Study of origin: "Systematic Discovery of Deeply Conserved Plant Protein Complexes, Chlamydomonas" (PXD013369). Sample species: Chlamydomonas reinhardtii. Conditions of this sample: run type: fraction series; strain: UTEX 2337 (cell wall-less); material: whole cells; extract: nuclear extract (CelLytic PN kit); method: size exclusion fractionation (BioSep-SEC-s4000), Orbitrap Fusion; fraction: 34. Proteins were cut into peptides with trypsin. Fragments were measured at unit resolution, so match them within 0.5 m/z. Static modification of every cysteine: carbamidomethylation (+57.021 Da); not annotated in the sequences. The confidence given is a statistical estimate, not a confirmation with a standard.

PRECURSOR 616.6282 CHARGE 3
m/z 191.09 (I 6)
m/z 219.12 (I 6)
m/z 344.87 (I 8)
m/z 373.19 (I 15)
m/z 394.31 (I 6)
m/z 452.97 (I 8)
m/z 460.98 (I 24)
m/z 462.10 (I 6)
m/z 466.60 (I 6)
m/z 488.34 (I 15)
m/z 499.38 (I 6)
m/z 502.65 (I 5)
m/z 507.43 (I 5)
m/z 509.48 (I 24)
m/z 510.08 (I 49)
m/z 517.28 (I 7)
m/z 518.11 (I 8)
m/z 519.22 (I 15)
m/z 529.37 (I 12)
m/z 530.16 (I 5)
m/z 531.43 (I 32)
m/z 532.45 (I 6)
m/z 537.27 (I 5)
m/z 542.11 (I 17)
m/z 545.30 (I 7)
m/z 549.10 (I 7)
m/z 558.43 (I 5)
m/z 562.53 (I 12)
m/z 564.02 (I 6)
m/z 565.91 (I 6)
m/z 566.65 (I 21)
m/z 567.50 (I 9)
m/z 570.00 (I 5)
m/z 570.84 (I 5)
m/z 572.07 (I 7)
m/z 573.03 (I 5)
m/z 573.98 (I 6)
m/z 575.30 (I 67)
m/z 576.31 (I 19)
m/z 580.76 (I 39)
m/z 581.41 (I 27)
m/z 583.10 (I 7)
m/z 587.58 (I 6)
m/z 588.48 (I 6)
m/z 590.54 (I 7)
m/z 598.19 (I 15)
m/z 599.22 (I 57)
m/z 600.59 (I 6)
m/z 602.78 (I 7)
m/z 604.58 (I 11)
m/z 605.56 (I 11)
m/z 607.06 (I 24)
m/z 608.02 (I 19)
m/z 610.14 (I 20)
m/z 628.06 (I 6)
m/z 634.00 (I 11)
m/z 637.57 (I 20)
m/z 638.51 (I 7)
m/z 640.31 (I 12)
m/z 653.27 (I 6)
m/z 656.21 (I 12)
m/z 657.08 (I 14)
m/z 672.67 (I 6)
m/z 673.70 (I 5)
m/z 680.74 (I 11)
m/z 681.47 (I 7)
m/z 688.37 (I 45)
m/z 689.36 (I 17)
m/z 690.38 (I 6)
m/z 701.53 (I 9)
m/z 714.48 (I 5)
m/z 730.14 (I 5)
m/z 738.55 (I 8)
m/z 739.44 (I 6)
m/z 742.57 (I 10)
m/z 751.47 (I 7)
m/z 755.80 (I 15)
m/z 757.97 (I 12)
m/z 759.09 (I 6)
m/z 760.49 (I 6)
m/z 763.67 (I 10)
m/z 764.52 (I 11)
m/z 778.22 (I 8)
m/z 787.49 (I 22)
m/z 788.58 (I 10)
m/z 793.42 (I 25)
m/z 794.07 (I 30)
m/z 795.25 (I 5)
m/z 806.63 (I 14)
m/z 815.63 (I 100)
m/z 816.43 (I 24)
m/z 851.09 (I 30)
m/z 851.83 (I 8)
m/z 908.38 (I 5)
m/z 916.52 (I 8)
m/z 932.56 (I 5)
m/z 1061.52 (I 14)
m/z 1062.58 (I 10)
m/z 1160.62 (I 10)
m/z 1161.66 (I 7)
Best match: FADINHAYEVLSDPEK
Chance of being right: 0.99
Modifications: none; Formula: C83H122N20O28; Theoretical neutral mass: 1846.8737 Da; Explained intensity: 40%; Bonds covered: 10 of 15; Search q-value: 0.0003; Species: Chlamydomonas reinhardtii
Interpreted peaks:
ion	m/z
y3	373.19
y4	488.34
y5	575.30
y6	688.37
y6++	344.87
y7	787.49
y8	916.52
y12++	701.53
y13++	757.97
y14++	815.63
y15++	851.09
b2	219.12
b8	932.56
b9	1061.52
b9++	531.43
b10	1160.62
b10++	580.76
b11++	637.57
b12++	680.74
b13++	738.55
b7-H2O	751.47
a2	191.09
y5 M+1	576.31
y6 M+1	689.36
y7 M+1	788.58
b9 M+1	1062.58
b10 M+1	1161.66